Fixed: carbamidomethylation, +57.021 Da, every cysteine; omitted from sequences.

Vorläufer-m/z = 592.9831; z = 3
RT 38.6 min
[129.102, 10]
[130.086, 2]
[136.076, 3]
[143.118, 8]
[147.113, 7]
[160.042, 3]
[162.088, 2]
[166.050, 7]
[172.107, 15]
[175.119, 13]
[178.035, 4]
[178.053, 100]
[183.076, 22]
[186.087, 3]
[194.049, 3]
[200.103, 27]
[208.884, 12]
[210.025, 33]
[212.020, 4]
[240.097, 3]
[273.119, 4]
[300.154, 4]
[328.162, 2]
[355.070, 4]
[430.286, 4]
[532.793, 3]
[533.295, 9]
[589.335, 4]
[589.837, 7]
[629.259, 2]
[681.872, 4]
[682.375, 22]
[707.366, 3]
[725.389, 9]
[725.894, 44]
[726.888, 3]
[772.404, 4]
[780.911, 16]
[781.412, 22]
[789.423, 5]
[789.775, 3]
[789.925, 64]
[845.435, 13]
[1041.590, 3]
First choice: AQQSGQLTAIYADVRR (confidence 0.90)
Elemental formula: C75H125N25O25 | Precursor error: -0.2 ppm | Bonds covered: 7 of 15 | Protein match: Trigger factor (tig, A0A9R0UC52)
Peak labels:
[129.102, 10] [?]
[130.086, 2] [?]
[136.076, 3] [imm Y]
[143.118, 8] [?]
[147.113, 7] [?]
[160.042, 3] [?]
[162.088, 2] [?]
[166.050, 7] [?]
[172.107, 15] [a2]
[175.119, 13] [y1]
[178.035, 4] [?]
[178.053, 100] [?]
[183.076, 22] [b2-NH3]
[186.087, 3] [?]
[194.049, 3] [?]
[200.103, 27] [b2]
[208.884, 12] [?]
[210.025, 33] [?]
[212.020, 4] [?]
[240.097, 3] [?]
[273.119, 4] [int QSG]
[300.154, 4] [?]
[328.162, 2] [b3]
[355.070, 4] [?]
[430.286, 4] [y3]
[532.793, 3] [y9 2+]
[533.295, 9] [?]
[589.335, 4] [y10 2+]
[589.837, 7] [?]
[629.259, 2] [?]
[681.872, 4] [y12 2+]
[682.375, 22] [?]
[707.366, 3] [?]
[725.389, 9] [y13 2+]
[725.894, 44] [?]
[726.888, 3] [?]
[772.404, 4] [?]
[780.911, 16] [y14-NH3 2+]
[781.412, 22] [y14-NH3 2+ isotope]
[789.423, 5] [y14 2+]
[789.775, 3] [?]
[789.925, 64] [?]
[845.435, 13] [?]
[1041.590, 3] [?]

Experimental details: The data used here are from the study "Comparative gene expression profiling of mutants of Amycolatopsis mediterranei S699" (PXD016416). The sample was sourced from Amycolatopsis mediterranei S699. Experimental condition: material: cells. Proteolysis was carried out with trypsin. The instrument used was Q Exactive.